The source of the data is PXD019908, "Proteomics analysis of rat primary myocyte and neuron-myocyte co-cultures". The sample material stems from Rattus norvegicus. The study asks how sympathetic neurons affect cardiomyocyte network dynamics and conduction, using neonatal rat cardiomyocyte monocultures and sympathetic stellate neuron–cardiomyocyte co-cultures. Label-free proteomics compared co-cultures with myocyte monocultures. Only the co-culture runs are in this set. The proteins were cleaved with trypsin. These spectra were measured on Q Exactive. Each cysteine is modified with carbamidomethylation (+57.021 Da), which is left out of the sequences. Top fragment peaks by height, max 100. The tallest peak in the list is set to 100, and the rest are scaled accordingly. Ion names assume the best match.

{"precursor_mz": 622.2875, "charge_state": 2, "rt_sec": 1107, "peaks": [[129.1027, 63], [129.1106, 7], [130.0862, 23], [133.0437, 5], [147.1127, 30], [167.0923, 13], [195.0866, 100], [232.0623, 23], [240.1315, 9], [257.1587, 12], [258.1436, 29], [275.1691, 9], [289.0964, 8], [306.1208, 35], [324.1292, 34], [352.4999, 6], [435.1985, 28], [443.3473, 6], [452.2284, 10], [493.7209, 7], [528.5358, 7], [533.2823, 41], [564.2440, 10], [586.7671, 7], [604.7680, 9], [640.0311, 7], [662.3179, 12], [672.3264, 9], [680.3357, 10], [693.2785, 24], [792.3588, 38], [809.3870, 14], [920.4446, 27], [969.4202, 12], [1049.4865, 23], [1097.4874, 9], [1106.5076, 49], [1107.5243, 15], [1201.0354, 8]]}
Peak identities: 129.1027 -> y(1)-18 | 130.0862 -> y(1)-17 | 133.0437 -> imm. C(cam) | 147.1127 -> y(1) | 167.0923 -> a(2) | 195.0866 -> b(2) | 257.1587 -> y(2)-18 | 258.1436 -> y(2)-17 | 275.1691 -> y(2) | 289.0964 -> internal CQ | 306.1208 -> b(3)-18 | 324.1292 -> b(3) | 435.1985 -> y(3) | 452.2284 -> b(4) | 533.2823 -> b(5)-18 | 564.2440 -> y(4) | 662.3179 -> b(6)-18 | 680.3357 -> b(6) | 693.2785 -> y(5) | 792.3588 -> y(6) | 809.3870 -> b(7) | 920.4446 -> y(7) | 969.4202 -> b(8) | 1049.4865 -> y(8) | 1097.4874 -> b(9) | 1106.5076 -> y(9)
Putative peptide: HGEKVEECQK
Certainty: confident, 99%
Other contenders: -
Modifications: only the fixed ones; Calculated mass: 1242.5663 Da; Precursor mass error: -4.7 ppm; Share of listed intensity explained: 85%; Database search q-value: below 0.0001; Stretches of unproven order: none